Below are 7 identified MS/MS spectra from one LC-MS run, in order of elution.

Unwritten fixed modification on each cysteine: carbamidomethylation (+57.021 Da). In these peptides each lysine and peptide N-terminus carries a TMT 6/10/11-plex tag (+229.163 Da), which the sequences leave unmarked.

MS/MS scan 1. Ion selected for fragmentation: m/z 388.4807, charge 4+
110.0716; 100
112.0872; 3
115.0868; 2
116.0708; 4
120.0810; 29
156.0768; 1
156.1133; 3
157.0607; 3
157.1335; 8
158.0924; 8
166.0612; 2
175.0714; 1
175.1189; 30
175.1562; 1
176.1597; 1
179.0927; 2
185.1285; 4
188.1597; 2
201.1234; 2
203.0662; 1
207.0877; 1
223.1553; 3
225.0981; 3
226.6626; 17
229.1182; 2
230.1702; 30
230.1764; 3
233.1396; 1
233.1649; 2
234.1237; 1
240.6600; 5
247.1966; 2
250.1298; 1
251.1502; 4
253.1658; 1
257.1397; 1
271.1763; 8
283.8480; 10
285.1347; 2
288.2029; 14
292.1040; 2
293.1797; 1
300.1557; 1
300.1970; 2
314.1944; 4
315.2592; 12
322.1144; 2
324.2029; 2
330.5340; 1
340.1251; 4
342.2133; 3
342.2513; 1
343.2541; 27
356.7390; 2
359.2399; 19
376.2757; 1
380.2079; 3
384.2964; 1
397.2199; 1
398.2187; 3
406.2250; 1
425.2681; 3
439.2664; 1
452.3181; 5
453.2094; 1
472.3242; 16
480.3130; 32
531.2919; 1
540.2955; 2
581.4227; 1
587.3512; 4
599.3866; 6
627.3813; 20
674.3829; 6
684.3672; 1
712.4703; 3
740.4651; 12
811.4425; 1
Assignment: LHFLHSDLALR
Match confidence: 0.99
Assignments:
| m/z | ion |
|---|---|
| 110.0716 | Imm-H |
| 112.0872 | Imm-R-NH3 |
| 120.0810 | Imm-F |
| 157.1335 | internal-LA-CO |
| 158.0924 | y(1)-NH3 |
| 175.0714 | internal-SD-CO |
| 175.1189 | y(1) |
| 185.1285 | internal-LA |
| 201.1234 | internal-DL-CO |
| 203.0662 | internal-SD |
| 207.0877 | internal-HS-H2O |
| 223.1553 | internal-LH-CO |
| 225.0981 | internal-HS |
| 229.1182 | internal-DL |
| 230.1702 | cleaved tag |
| 240.6600 | b(2)^2 |
| 251.1502 | internal-LH |
| 257.1397 | internal-HF-CO |
| 271.1763 | y(2)-NH3 |
| 285.1347 | internal-HF |
| 288.2029 | y(2) |
| 293.1797 | b(5)^3 |
| 300.1557 | internal-DLA |
| 314.1944 | b(3)^2 |
| 315.2592 | a(1) |
| 322.1144 | internal-HSD-H2O |
| 340.1251 | internal-HSD |
| 342.2133 | y(3)-NH3 |
| 343.2541 | b(1) |
| 359.2399 | y(3) |
| 397.2199 | y(7)-H2O^2 |
| 398.2187 | internal-HFL |
| 406.2250 | y(7)^2 |
| 439.2664 | b(5)^2 |
| 452.3181 | a(2) |
| 453.2094 | internal-LHSD |
| 472.3242 | y(4) |
| 480.3130 | b(2) |
| 531.2919 | b(7)-H2O^2 |
| 540.2955 | b(7)^2 |
| 587.3512 | y(5) |
| 599.3866 | a(3) |
| 627.3813 | b(3) |
| 674.3829 | y(6) |
| 712.4703 | a(4) |
| 740.4651 | b(4) |
| 811.4425 | y(7) |

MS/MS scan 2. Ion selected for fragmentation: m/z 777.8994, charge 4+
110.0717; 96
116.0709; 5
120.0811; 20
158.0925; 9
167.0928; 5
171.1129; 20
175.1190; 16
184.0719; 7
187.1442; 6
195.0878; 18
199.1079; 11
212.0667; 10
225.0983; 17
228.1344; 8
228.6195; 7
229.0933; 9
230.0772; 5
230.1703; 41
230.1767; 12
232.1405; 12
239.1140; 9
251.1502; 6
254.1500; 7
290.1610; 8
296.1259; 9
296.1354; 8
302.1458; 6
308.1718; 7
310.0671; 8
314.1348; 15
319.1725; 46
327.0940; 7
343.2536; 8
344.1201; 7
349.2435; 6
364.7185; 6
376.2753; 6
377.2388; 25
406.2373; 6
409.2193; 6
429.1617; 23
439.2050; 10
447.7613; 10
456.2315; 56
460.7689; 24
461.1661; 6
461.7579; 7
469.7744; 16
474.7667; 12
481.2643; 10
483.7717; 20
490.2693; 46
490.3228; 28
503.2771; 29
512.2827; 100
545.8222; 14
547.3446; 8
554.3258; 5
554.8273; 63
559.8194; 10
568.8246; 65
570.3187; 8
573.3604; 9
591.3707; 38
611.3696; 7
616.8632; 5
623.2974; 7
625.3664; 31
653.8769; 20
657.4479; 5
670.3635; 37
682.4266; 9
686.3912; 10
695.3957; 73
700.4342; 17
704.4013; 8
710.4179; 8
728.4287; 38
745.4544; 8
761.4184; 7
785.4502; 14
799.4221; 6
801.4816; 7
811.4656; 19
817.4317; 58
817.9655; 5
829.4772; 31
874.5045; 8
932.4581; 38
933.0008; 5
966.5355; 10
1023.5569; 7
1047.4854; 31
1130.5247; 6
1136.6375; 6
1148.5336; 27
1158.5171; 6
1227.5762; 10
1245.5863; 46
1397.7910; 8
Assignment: FLTHTHGLLGTLNNDPTDDFTLHSGR
Match confidence: 0.99
Assignments:
| m/z | ion |
|---|---|
| 110.0717 | Imm-H |
| 120.0811 | Imm-F |
| 158.0925 | y(1)-NH3 |
| 167.0928 | internal-HG-CO |
| 171.1129 | internal-GL |
| 175.1190 | y(1) |
| 195.0878 | internal-HG |
| 199.1079 | internal-PT |
| 225.0983 | internal-HS |
| 228.1344 | internal-LN |
| 228.6195 | y(4)^2 |
| 229.0933 | internal-NN |
| 230.0772 | internal-ND |
| 230.1703 | cleaved tag |
| 232.1405 | y(2) |
| 239.1140 | internal-TH |
| 251.1502 | internal-LH |
| 296.1259 | internal-DPT-H2O |
| 296.1354 | internal-THG |
| 302.1458 | y(3)-NH3 |
| 308.1718 | internal-HGL |
| 314.1348 | internal-DPT |
| 319.1725 | y(3) |
| 344.1201 | internal-NND |
| 349.2435 | a(1) |
| 364.7185 | b(4)^2 |
| 377.2388 | b(1) |
| 406.2373 | b(5)-H2O^2 |
| 409.2193 | y(7)^2 |
| 429.1617 | internal-DPTD |
| 439.2050 | y(4)-NH3 |
| 456.2315 | y(4) |
| 474.7667 | b(6)-H2O^2 |
| 483.7717 | b(6)^2 |
| 490.3228 | b(2) |
| 503.2771 | b(7)-H2O^2 |
| 512.2827 | b(7)^2 |
| 559.8194 | b(8)-H2O^2 |
| 568.8246 | b(8)^2 |
| 573.3604 | b(3)-H2O |
| 591.3707 | b(3) |
| 623.2974 | y(11)^2 |
| 625.3664 | b(9)^2 |
| 653.8769 | b(10)^2 |
| 670.3635 | y(6) |
| 695.3957 | b(11)-H2O^2 |
| 700.4342 | a(4) |
| 704.4013 | b(11)^2 |
| 710.4179 | b(4)-H2O |
| 728.4287 | b(4) |
| 799.4221 | y(7)-H2O |
| 801.4816 | a(5) |
| 811.4656 | b(5)-H2O |
| 817.4317 | y(7) |
| 817.9655 | b(13)^2 |
| 829.4772 | b(5) |
| 932.4581 | y(8) |
| 966.5355 | b(6) |
| 1023.5569 | b(7) |
| 1047.4854 | y(9) |
| 1130.5247 | y(10)-H2O |
| 1136.6375 | b(8) |
| 1148.5336 | y(10) |
| 1227.5762 | y(11)-H2O |
| 1245.5863 | y(11) |

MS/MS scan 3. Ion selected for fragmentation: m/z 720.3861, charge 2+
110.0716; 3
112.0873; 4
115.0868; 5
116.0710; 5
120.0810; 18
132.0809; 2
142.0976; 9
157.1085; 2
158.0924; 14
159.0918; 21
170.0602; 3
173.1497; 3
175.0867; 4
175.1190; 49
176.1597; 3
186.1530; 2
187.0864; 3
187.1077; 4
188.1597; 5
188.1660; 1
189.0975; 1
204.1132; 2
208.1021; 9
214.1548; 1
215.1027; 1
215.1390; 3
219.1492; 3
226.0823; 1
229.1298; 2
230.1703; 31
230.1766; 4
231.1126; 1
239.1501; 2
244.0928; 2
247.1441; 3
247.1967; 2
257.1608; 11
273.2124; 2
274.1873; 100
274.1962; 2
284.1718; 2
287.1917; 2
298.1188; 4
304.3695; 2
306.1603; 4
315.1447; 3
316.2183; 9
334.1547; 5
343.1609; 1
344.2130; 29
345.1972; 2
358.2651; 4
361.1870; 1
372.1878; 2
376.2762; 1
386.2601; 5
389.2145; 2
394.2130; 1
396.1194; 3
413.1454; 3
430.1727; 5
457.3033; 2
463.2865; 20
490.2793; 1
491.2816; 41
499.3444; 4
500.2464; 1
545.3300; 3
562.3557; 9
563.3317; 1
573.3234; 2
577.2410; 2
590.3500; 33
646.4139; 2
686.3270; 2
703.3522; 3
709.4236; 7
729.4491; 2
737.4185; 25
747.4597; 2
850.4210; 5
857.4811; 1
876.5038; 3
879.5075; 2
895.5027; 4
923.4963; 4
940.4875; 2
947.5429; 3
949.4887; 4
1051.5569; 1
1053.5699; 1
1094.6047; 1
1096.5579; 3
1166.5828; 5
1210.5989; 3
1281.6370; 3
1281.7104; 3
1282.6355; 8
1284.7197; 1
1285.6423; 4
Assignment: NFVFWQDVR
Match confidence: 0.99
Assignments:
| m/z | ion |
|---|---|
| 112.0873 | Imm-R-NH3 |
| 120.0810 | Imm-F |
| 157.1085 | y(1)-H2O |
| 158.0924 | y(1)-NH3 |
| 159.0918 | Imm-W |
| 175.1190 | y(1) |
| 187.1077 | internal-DV-CO |
| 215.1027 | internal-DV |
| 219.1492 | internal-FV-CO |
| 230.1703 | cleaved tag |
| 244.0928 | internal-QD |
| 247.1441 | internal-FV |
| 257.1608 | y(2)-NH3 |
| 274.1873 | y(2) |
| 306.1603 | internal-FW-CO |
| 315.1447 | internal-WQ |
| 316.2183 | a(1) |
| 334.1547 | internal-FW |
| 343.1609 | internal-QDV |
| 344.2130 | b(1) |
| 372.1878 | y(3)-NH3 |
| 389.2145 | y(3) |
| 394.2130 | internal-FVF |
| 430.1727 | internal-WQD |
| 463.2865 | a(2) |
| 491.2816 | b(2) |
| 500.2464 | y(4)-NH3 |
| 562.3557 | a(3) |
| 573.3234 | b(3)-NH3 |
| 577.2410 | internal-FWQD |
| 590.3500 | b(3) |
| 686.3270 | y(5)-NH3 |
| 703.3522 | y(5) |
| 709.4236 | a(4) |
| 737.4185 | b(4) |
| 850.4210 | y(6) |
| 895.5027 | a(5) |
| 923.4963 | b(5) |
| 949.4887 | y(7) |
| 1051.5569 | b(6) |
| 1096.5579 | y(8) |
| 1166.5828 | b(7) |

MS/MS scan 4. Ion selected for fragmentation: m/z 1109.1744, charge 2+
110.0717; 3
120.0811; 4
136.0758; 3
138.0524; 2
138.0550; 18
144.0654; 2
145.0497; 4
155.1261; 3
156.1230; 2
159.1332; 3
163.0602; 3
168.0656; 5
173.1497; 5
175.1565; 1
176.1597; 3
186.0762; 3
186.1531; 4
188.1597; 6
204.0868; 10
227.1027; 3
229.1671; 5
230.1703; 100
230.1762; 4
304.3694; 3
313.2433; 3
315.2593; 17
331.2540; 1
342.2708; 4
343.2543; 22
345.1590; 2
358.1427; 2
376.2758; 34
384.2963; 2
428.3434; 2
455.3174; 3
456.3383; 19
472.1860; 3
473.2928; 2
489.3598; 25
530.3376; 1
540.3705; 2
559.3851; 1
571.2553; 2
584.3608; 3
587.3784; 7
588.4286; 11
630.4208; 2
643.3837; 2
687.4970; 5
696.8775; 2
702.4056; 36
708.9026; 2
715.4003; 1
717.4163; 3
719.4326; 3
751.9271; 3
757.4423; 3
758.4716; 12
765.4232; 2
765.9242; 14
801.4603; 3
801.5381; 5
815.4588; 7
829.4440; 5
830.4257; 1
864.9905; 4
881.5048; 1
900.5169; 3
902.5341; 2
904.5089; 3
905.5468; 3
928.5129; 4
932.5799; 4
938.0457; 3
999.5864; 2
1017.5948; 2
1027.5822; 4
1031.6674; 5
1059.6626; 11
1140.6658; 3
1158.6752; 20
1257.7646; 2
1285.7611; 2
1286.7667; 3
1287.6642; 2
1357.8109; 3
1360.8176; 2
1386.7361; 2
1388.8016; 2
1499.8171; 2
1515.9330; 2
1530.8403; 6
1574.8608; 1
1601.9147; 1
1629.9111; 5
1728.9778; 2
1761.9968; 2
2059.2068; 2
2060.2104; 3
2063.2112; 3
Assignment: ILMDKPEMNVVLK
Match confidence: 0.99
Assignments:
| m/z | ion |
|---|---|
| 227.1027 | internal-PE |
| 230.1703 | cleaved tag |
| 315.2593 | a(1) |
| 343.2543 | b(1) |
| 345.1590 | internal-MNV |
| 358.1427 | internal-PEM |
| 376.2758 | y(1) |
| 428.3434 | a(2) |
| 455.3174 | internal-KP |
| 456.3383 | b(2) |
| 472.1860 | internal-PEMN |
| 473.2928 | internal-DK |
| 489.3598 | y(2) |
| 559.3851 | a(3) |
| 571.2553 | internal-PEMNV |
| 584.3608 | internal-KPE |
| 587.3784 | b(3) |
| 588.4286 | y(3) |
| 643.3837 | b(7)^2 |
| 687.4970 | y(4) |
| 702.4056 | b(4) |
| 708.9026 | b(8)^2 |
| 715.4003 | internal-KPEM |
| 717.4163 | internal-LMDK |
| 758.4716 | y(9)^2 |
| 765.9242 | b(9)^2 |
| 801.5381 | y(5) |
| 815.4588 | b(10)^2 |
| 864.9905 | b(11)^2 |
| 881.5048 | y(11)^2 |
| 932.5799 | y(6) |
| 938.0457 | y(12)^2 |
| 1031.6674 | a(5) |
| 1059.6626 | b(5) |
| 1140.6658 | y(8)-H2O |
| 1158.6752 | y(8) |
| 1257.7646 | a(7) |
| 1285.7611 | b(7) |
| 1286.7667 | b(7) M+1 |
| 1515.9330 | y(9) |
| 1530.8403 | b(9) |
| 1601.9147 | a(10) |
| 1629.9111 | b(10) |
| 1728.9778 | b(11) |
| 1761.9968 | y(11) |

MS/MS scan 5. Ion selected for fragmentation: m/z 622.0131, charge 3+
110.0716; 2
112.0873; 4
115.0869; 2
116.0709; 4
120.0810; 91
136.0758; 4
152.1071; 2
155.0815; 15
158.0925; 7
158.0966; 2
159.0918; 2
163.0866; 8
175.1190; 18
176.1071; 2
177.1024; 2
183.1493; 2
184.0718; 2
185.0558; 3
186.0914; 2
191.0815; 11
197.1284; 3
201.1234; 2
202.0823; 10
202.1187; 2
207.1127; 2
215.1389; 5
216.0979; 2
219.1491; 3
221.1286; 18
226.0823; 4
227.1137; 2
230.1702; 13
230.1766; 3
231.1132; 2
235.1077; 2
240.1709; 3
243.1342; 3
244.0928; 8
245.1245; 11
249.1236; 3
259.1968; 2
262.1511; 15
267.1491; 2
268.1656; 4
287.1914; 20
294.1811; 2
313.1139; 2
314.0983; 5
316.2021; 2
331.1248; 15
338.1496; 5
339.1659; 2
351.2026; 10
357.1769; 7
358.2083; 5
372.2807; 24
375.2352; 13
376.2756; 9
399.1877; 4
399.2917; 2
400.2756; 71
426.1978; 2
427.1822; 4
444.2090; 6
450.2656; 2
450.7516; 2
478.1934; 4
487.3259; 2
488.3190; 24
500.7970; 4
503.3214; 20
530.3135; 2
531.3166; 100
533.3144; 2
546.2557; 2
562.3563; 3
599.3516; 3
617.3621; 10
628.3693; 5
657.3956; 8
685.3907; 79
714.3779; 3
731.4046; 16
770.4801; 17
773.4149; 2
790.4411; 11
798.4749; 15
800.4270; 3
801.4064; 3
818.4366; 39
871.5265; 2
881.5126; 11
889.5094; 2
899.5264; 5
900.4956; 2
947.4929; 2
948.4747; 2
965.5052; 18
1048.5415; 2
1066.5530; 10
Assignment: GLMPGLTFSNELISR
Match confidence: 0.99
Assignments:
| m/z | ion |
|---|---|
| 112.0873 | Imm-R-NH3 |
| 120.0810 | Imm-F |
| 155.0815 | internal-PG |
| 158.0925 | y(1)-NH3 |
| 175.1190 | y(1) |
| 184.0718 | internal-SN-H2O |
| 197.1284 | internal-LT-H2O |
| 201.1234 | internal-IS |
| 202.0823 | internal-SN |
| 207.1127 | internal-FS-CO |
| 215.1389 | internal-LT |
| 216.0979 | internal-NE-CO |
| 221.1286 | internal-TF-CO |
| 226.0823 | internal-NE-H2O |
| 230.1702 | cleaved tag |
| 231.1132 | internal-TF-H2O |
| 235.1077 | internal-FS |
| 243.1342 | internal-EL |
| 244.0928 | internal-NE |
| 245.1245 | y(2)-NH3 |
| 249.1236 | internal-TF |
| 259.1968 | a(1) |
| 262.1511 | y(2) |
| 268.1656 | internal-PGL |
| 287.1914 | b(1) |
| 313.1139 | internal-SNE-H2O |
| 331.1248 | internal-SNE |
| 339.1659 | internal-NEL-H2O |
| 357.1769 | internal-NEL |
| 358.2083 | y(3)-NH3 |
| 372.2807 | a(2) |
| 375.2352 | y(3) |
| 400.2756 | b(2) |
| 444.2090 | internal-SNEL |
| 478.1934 | internal-FSNE |
| 488.3190 | y(4) |
| 503.3214 | a(3) |
| 531.3166 | b(3) |
| 599.3516 | y(5)-H2O |
| 617.3621 | y(5) |
| 628.3693 | b(4) |
| 657.3956 | a(5) |
| 685.3907 | b(5) |
| 714.3779 | y(6)-NH3 |
| 731.4046 | y(6) |
| 770.4801 | a(6) |
| 798.4749 | b(6) |
| 800.4270 | y(7)-H2O |
| 801.4064 | y(7)-NH3 |
| 818.4366 | y(7) |
| 871.5265 | a(7) |
| 881.5126 | b(7)-H2O |
| 899.5264 | b(7) |
| 947.4929 | y(8)-H2O |
| 948.4747 | y(8)-NH3 |
| 965.5052 | y(8) |
| 1048.5415 | y(9)-H2O |
| 1066.5530 | y(9) |

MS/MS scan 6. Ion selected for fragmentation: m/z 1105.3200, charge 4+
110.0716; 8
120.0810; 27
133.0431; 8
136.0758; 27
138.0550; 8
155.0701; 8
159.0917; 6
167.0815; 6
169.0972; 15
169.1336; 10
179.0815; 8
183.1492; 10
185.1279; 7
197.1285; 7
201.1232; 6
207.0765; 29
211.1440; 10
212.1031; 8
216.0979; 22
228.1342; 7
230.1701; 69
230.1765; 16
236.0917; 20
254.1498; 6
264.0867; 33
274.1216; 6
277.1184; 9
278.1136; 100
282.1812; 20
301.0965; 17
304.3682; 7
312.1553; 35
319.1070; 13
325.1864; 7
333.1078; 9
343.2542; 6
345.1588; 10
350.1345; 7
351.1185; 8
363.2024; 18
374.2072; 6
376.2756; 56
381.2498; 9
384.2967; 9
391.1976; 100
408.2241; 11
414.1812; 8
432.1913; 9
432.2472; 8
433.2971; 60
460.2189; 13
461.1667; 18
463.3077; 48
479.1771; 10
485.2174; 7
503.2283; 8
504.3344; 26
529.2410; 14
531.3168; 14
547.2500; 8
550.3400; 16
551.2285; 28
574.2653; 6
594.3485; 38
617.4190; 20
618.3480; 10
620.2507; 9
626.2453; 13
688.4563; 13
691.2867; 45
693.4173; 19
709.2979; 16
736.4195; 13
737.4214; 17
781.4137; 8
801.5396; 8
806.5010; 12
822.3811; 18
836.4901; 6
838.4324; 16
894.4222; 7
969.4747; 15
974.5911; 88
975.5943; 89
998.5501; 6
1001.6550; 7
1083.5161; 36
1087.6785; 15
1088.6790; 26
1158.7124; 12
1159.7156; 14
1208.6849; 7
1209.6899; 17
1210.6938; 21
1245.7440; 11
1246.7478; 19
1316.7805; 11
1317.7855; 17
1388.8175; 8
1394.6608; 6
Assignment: AMVSYGMNPVDLFEANDLFESGNMTQVQVSLLALAGK
Match confidence: 0.90
Assignments:
| m/z | ion |
|---|---|
| 120.0810 | Imm-F |
| 136.0758 | Imm-Y |
| 230.1701 | cleaved tag |
| 376.2756 | y(1) |
| 432.2472 | b(2) |
| 433.2971 | y(2) |
| 504.3344 | y(3) |
| 531.3168 | b(3) |
| 617.4190 | y(4) |
| 618.3480 | b(4) |
| 688.4563 | y(5) |
| 781.4137 | b(5) |
| 801.5396 | y(6) |
| 838.4324 | b(6) |
| 969.4747 | b(7) |
| 1001.6550 | y(8) |
| 1083.5161 | b(8) |
| 1394.6608 | b(11) |

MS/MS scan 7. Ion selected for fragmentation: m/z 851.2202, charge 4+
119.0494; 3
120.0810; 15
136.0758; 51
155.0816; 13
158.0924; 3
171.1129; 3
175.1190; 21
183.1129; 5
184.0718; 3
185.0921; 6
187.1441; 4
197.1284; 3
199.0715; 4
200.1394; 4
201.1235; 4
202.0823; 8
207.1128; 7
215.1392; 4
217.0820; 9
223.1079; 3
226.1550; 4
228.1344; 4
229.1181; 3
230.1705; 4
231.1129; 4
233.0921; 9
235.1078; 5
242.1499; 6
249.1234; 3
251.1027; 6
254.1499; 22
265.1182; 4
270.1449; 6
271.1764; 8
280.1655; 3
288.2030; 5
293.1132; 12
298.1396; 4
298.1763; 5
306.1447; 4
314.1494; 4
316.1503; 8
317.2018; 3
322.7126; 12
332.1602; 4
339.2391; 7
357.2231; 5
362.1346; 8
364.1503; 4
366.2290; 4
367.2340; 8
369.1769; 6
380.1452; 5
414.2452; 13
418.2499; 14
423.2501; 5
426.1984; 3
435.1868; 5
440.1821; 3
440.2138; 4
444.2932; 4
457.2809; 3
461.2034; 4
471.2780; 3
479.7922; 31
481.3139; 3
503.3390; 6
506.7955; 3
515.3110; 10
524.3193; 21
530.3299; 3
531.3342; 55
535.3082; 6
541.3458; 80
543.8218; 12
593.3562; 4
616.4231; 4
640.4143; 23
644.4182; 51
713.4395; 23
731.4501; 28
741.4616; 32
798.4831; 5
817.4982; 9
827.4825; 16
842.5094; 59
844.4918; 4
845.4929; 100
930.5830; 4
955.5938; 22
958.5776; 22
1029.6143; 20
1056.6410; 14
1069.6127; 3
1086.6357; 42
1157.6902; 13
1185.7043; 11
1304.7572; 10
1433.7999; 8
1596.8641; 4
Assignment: STLLSNLAGVYSEVAAYEFTTLTTVPGVIR
Match confidence: 0.99
Assignments:
| m/z | ion |
|---|---|
| 120.0810 | Imm-F |
| 136.0758 | Imm-Y |
| 155.0816 | internal-PG |
| 158.0924 | y(1)-NH3 |
| 171.1129 | internal-VA |
| 175.1190 | y(1) |
| 183.1129 | internal-LS-H2O |
| 184.0718 | internal-SN-H2O |
| 187.1441 | internal-TL-CO |
| 197.1284 | internal-VP |
| 199.0715 | internal-SE-H2O |
| 200.1394 | internal-NL-CO |
| 201.1235 | internal-LS |
| 202.0823 | internal-SN |
| 207.1128 | internal-AY-CO |
| 215.1392 | internal-TL |
| 217.0820 | internal-SE |
| 223.1079 | internal-YS-CO |
| 228.1344 | internal-NL |
| 229.1181 | internal-EV |
| 230.1705 | cleaved tag |
| 231.1129 | internal-FT-H2O |
| 233.0921 | internal-YS-H2O |
| 235.1078 | internal-AY |
| 242.1499 | internal-LAG |
| 249.1234 | internal-FT |
| 251.1027 | internal-YS |
| 254.1499 | internal-VPG |
| 265.1182 | internal-YE-CO |
| 271.1764 | y(5)^2 |
| 280.1655 | internal-TVP-H2O |
| 288.2030 | y(2) |
| 293.1132 | internal-YE |
| 298.1396 | internal-SEV-H2O |
| 298.1763 | internal-TVP |
| 306.1447 | internal-AAY |
| 316.1503 | internal-SEV |
| 317.2018 | b(1) |
| 362.1346 | internal-YSE-H2O |
| 364.1503 | internal-AYE |
| 367.2340 | internal-PGVI |
| 380.1452 | internal-YSE |
| 418.2499 | b(2) |
| 435.1868 | internal-AAYE |
| 440.1821 | internal-YEF |
| 444.2932 | y(4) |
| 503.3390 | a(3) |
| 524.3193 | y(5)-NH3 |
| 531.3342 | b(3) |
| 541.3458 | y(5) |
| 616.4231 | a(4) |
| 640.4143 | y(6) |
| 644.4182 | b(4) |
| 713.4395 | b(5)-H2O |
| 731.4501 | b(5) |
| 741.4616 | y(7) |
| 817.4982 | a(6) |
| 827.4825 | b(6)-H2O |
| 842.5094 | y(8) |
| 845.4929 | b(6) |
| 930.5830 | a(7) |
| 955.5938 | y(9) |
| 958.5776 | b(7) |
| 1029.6143 | b(8) |
| 1056.6410 | y(10) |
| 1069.6127 | b(9)-NH3 |
| 1086.6357 | b(9) |
| 1157.6902 | y(11) |
| 1185.7043 | b(10) |
| 1304.7572 | y(12) |
| 1433.7999 | y(13) |
| 1596.8641 | y(14) |

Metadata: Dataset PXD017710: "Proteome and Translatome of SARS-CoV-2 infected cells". Derived from Homo sapiens. Sample conditions: run type: fraction series; material: cells; fraction: 7. Digestion protease: trypsin. MS/MS on Q Exactive HF, fragmentation by HCD.